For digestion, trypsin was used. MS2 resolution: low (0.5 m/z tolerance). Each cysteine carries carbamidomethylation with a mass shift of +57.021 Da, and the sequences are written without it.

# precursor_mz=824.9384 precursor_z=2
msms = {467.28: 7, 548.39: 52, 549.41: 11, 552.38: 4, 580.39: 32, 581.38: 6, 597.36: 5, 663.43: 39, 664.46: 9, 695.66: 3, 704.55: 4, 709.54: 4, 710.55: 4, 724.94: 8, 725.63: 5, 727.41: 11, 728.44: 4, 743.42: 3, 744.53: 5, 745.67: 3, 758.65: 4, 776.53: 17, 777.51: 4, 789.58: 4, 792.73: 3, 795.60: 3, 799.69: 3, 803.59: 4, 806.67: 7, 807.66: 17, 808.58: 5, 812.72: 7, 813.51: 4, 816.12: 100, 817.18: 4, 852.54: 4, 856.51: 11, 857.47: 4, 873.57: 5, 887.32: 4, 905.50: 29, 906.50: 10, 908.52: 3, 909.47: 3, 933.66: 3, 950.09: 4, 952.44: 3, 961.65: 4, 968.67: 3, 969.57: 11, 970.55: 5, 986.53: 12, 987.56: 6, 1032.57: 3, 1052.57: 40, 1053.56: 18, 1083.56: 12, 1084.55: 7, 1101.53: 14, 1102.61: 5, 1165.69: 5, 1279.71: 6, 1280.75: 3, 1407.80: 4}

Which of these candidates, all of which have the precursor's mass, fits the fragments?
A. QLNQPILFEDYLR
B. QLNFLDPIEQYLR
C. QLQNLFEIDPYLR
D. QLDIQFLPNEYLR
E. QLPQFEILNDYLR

QLQNLFEIDPYLR (C). The number of matched b and y ions is 7 for A, 2 for B, 14 for C, 4 for D and 8 for E.

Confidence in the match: 0.99
Peak assignments:
548.39 → y4
663.43 → y5
776.53 → y6
905.50 → y7
1052.57 → y8
1165.69 → y9
1279.71 → y10
1407.80 → y11
704.55 → y11++
597.36 → b5
744.53 → b6
873.57 → b7
986.53 → b8
1101.53 → b9
467.28 → b4-NH3
580.39 → b5-NH3
727.41 → b6-NH3
856.51 → b7-NH3
969.57 → b8-NH3
1083.56 → b9-H2O
816.12 → parent-H2O++
549.41 → y4 isotope
581.38 → b5-NH3 isotope
664.46 → y5 isotope
728.44 → b6-NH3 isotope
777.51 → y6 isotope
857.47 → b7-NH3 isotope
906.50 → y7 isotope
970.55 → b8-NH3 isotope
987.56 → b8 isotope
1053.56 → y8 isotope
1102.61 → b9 isotope
1280.75 → y10 isotope